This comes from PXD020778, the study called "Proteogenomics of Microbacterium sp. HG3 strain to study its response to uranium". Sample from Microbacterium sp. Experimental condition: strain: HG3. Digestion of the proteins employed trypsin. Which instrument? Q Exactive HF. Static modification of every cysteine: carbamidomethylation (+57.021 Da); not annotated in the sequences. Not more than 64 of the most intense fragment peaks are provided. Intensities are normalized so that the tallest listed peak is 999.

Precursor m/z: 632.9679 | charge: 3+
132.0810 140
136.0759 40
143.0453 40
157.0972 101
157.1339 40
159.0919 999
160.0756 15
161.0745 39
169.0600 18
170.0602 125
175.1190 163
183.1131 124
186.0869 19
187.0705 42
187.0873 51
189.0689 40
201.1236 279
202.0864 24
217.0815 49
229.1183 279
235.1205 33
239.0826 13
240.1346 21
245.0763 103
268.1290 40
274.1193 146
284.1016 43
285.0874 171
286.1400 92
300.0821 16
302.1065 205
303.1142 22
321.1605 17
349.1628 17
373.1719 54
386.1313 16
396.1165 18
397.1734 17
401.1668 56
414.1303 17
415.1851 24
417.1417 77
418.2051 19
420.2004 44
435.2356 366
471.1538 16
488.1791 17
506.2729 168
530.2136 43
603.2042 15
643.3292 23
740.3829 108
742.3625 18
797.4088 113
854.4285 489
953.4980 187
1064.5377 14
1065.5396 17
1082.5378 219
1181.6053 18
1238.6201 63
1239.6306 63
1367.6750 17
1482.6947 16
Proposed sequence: IDWDEGVEVGGPHAPYR
Probability: 0.99
Could also be: none
Modified residues: none
Molecular formula: C85H121N23O27
Precursor mass error: +0.9 ppm
Backbone bonds with an ion: 14 of 16
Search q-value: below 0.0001
Neutral mass: 1895.882 Da
Order not shown by the fragments: I1-D2, P15-Y16
Peak labels:
| m/z | ion |
|---|---|
| 175.1190 | y1 |
| 435.2356 | y3 |
| 506.2729 | y4 |
| 643.3292 | y5 |
| 740.3829 | y6 |
| 797.4088 | y7 |
| 854.4285 | y8 |
| 953.4980 | y9 |
| 1082.5378 | y10 |
| 1181.6053 | y11 |
| 1238.6201 | y12 |
| 1367.6750 | y13 |
| 1482.6947 | y14 |
| 229.1183 | b2 |
| 321.1605 | y2-NH3 |
| 418.2051 | y3-NH3 |
| 1064.5377 | y10-H2O |
| 201.1236 | a2 |
| 157.0972 | internal GV |
| 169.0600 | internal EG-H2O |
| 187.0705 | internal EG |
| 217.0815 | internal DE-CO |
| 235.1205 | internal PH |
| 245.0763 | internal DE |
| 268.1290 | internal EGV-H2O |
| 286.1400 | internal EGV |
| 349.1628 | internal GGPH |
| 401.1668 | internal DEGV |
| 415.1851 | internal EGVE |
| 417.1417 | internal DWD |
| 488.1791 | internal WDEG |
| 136.0759 | imm. Y |
| 159.0919 | imm. W |
| 1065.5396 | y10-H2O M+1 |
| 1239.6306 | y12 M+1 |